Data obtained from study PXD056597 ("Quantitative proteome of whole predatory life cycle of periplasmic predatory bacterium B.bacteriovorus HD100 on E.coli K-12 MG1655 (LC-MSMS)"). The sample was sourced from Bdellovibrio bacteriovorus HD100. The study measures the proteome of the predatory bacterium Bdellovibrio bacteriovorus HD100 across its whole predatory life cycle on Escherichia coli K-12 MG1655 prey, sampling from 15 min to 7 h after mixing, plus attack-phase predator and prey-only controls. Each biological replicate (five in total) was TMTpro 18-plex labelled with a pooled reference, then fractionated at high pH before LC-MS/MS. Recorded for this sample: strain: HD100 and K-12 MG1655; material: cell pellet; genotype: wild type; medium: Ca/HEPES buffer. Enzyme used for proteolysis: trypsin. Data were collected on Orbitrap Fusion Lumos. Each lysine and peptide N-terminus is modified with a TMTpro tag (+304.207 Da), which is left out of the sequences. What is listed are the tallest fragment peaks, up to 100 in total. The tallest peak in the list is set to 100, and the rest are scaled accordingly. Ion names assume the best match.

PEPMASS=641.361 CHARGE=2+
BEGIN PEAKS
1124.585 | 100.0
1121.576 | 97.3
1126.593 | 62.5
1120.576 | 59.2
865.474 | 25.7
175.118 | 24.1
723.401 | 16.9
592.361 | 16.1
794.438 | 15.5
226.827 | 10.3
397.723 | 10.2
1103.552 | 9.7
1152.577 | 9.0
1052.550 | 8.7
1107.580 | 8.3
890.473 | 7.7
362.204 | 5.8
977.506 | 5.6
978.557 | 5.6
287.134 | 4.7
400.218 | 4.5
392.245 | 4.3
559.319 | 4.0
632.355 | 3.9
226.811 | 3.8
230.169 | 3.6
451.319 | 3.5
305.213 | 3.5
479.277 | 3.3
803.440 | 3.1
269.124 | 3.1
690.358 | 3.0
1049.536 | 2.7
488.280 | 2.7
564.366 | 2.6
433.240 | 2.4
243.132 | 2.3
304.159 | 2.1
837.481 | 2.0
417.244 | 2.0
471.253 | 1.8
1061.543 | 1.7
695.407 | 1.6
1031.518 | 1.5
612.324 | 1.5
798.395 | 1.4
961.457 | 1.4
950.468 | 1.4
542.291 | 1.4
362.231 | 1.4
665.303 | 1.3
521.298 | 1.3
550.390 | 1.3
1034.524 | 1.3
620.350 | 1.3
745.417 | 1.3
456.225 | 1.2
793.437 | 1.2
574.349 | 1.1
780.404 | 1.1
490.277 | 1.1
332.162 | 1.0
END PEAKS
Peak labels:
- 175.118: y1
- 304.159: y2
- 417.244: y3
- 488.280: y4
- 559.319: y5
- 690.358: y6
- 803.440: y7
- 890.473: y8
- 392.245: b1
- 479.277: b2
- 592.361: b3
- 723.401: b4
- 794.438: b5
- 865.474: b6
- 978.557: b7
- 287.134: y2-NH3
- 400.218: y3-NH3
- 471.253: y4-NH3
- 542.291: y5-NH3
- 574.349: b3-H2O
- 564.366: a3
- 695.407: a4
- 837.481: a6
- 632.355: parent-H2O^2
- 332.162: int SLM
- 305.213: intact tag
ID: SSLMAALER
ID confidence: 0.99
Mods: only the fixed ones | Formula: C48[13C]7H97N13[15N]2O17S | Cleavages seen: 8 of 8 | Observed mass: 1280.707 Da